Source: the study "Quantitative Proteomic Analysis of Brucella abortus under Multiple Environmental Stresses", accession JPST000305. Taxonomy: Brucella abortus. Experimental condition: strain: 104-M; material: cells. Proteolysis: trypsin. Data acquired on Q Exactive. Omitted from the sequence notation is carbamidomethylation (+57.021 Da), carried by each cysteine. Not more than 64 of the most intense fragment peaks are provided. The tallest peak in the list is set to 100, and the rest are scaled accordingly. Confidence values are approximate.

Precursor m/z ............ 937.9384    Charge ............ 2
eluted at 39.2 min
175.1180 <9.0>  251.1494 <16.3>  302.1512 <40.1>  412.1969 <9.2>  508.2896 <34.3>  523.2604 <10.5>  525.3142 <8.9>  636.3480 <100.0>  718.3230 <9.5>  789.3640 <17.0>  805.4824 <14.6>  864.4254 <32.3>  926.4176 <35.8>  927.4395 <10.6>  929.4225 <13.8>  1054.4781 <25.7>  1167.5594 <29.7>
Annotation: y1 at 175.12, y5 at 718.32, y6 at 789.36, y7 at 926.42, y8 at 1054.48, y9 at 1167.56, b3 at 302.15, parent-NH3++ at 929.42
Match: VMAENYLQHAEHYNR [very high]
Matched intensity: 43%; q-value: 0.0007; Protein: DUF4167 domain-containing protein (BruAb1_1844, Q57B26); Protein positions: 57-71; Order taken from the database: V1-A3, E4-Y6, E11-N14